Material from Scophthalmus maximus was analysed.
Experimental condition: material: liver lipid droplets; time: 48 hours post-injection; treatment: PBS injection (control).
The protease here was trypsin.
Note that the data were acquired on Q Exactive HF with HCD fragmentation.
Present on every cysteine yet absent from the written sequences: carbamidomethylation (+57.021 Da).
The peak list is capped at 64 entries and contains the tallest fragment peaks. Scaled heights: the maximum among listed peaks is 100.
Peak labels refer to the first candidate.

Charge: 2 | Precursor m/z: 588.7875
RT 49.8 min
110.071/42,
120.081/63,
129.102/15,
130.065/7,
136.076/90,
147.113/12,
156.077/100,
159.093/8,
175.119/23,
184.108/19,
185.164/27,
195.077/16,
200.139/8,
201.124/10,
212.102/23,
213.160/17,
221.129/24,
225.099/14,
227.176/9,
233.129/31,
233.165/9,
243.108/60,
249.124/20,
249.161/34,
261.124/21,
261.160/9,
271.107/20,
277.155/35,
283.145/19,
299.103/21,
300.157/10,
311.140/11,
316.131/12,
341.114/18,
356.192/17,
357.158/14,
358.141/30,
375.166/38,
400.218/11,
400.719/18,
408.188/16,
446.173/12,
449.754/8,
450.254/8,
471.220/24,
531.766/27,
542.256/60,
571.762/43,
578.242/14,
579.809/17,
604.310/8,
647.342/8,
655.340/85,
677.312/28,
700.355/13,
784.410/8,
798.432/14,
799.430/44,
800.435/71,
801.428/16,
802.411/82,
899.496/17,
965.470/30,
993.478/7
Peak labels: 110.071 [immonium H]; 120.081 [immonium F]; 136.076 [immonium Y]; 156.077 [y1]; 184.108 [a2]; 195.077 [b2-NH3]; 201.124 [internal LS]; 212.102 [b2]; 225.099 [y2-H2O]; 233.129 [internal PY-CO]; 233.165 [internal FL-CO]; 243.108 [y2]; 261.124 [internal PY]; 261.160 [internal FL]; 283.145 [internal YF-CO]; 300.157 [internal LAD]; 311.140 [internal YF]; 356.192 [y3]; 357.158 [b3-H2O]; 358.141 [b3-NH3]; 375.166 [b3]; 471.220 [y4]; 531.766 [y9 2+]; 542.256 [y5]; 655.340 [y6]; 802.411 [y7]; 965.470 [y8]
Putative peptide: NPYFLADLSH (99%)
Modified residues: none; Formula: C55H77N13O16; Calculated mass: 1175.5611 Da; Error: -0.6 ppm; Cleavages seen: 9 of 9; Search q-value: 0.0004; Termini: one end was not made by the enzyme; Residues whose order the peaks leave open: none